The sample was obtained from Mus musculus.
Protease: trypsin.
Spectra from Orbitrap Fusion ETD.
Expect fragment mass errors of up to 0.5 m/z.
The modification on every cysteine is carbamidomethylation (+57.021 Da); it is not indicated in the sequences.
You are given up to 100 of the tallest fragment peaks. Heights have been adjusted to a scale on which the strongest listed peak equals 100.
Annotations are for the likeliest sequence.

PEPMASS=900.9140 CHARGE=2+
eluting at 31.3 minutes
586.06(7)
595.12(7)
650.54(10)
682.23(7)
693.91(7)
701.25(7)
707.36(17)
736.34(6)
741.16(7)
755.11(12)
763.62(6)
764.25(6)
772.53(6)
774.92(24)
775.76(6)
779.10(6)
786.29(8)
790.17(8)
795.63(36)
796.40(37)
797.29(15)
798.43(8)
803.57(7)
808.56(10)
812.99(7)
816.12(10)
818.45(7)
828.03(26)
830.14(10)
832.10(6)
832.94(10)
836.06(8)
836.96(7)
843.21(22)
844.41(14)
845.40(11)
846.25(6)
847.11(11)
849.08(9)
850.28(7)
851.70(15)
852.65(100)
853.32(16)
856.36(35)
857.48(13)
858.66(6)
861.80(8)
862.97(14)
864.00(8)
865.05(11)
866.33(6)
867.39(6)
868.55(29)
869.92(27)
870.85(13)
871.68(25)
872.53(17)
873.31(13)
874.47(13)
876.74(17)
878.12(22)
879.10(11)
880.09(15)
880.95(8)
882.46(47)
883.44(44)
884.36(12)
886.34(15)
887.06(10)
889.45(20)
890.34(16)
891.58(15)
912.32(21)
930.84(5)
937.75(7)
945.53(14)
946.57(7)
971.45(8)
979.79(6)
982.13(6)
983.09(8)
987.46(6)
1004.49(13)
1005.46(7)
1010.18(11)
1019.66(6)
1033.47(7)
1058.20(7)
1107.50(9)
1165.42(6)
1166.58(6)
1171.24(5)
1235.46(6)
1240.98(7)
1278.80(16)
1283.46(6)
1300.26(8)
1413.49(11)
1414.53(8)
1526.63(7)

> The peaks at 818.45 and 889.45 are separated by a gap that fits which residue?
For a gap of 71.00, the match is alanine (A), with residue mass 71.04.

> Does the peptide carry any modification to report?
No modifications to list.

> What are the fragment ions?
818.45 (y7), 889.45 (y8 +A), 1004.49 (y9 +D), 774.92 (y14++), 682.23 (b6), 912.32 (b8 +DD), 1413.49 (b13), 1526.63 (b14 +L), 987.46 (y9-NH3), 1283.46 (b12-NH3), 1005.46 (y9 iso1), 1414.53 (b13 iso1)

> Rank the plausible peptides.
HDSARDDDAGMELLQK
Est. probability: 99%

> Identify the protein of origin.
Stromelysin-1 (Mmp3, P28862), residues 21 to 36.

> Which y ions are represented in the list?
y7, y8, y9 and y14.

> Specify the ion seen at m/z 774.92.
The ion observed at m/z 774.92 is y14++. It represents the last 14 residues (SARDDDAGMELLQK), charge 2+.

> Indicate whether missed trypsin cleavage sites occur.
1 skipped, after R5.